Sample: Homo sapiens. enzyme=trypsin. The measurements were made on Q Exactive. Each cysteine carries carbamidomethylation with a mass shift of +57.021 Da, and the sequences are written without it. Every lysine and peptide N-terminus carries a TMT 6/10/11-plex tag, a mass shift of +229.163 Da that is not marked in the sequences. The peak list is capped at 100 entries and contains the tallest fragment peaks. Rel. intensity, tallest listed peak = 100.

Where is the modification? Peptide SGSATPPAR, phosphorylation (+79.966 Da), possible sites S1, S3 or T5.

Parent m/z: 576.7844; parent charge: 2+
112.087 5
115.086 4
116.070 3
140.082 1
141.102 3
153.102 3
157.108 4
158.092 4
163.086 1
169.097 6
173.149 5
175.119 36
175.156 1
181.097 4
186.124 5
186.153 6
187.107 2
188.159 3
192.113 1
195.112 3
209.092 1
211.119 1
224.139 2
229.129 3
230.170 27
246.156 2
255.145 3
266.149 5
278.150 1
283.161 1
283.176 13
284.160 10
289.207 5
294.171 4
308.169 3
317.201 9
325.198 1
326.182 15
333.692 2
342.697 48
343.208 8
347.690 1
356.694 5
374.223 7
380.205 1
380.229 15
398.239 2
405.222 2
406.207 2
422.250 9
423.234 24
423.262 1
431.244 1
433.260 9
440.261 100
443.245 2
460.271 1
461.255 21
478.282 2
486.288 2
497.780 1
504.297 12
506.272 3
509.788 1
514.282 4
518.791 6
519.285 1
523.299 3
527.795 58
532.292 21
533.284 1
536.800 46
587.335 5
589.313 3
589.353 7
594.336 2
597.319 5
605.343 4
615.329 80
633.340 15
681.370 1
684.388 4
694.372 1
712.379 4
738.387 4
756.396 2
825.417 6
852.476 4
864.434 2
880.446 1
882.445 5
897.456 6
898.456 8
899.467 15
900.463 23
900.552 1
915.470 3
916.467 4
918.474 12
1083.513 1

The site turns out to be T5: SGSAT[Phospho]PPAR. For b3 at 461.255 and b4 at 532.292, T5 gives a match and placement on S3 gives none. On the basis of b1 at 317.201, b3 at 461.255 and b4 at 532.292, the site that fits is T5, not S1.

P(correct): 0.99
Peak identities:
imm R-NH3 112.087
PA-CO internal 141.102
y1-H2O 157.108
y1-NH3 158.092
PA internal 169.097
y1 175.119
PP internal 195.112
y2-NH3 229.129
intact tag 230.170
y2 246.156
PPA internal 266.149
a1 289.207
b1 317.201
y3-H2O 325.198
y3-NH3 326.182
y3 343.208
b2 374.223
y4-H2O 422.250
y4-NH3 423.234
a3 433.260
y4 440.261
b3-H2O 443.245
b3 461.255
a4 504.297
b4-H2O 514.282
y5-H3PO4 523.299
prec-H3PO4++ 527.795
b4 532.292
y6-H3PO4 594.336
b5-H3PO4 615.329
y7-H3PO4 681.370
b6-H3PO4 712.379
y8-H3PO4 738.387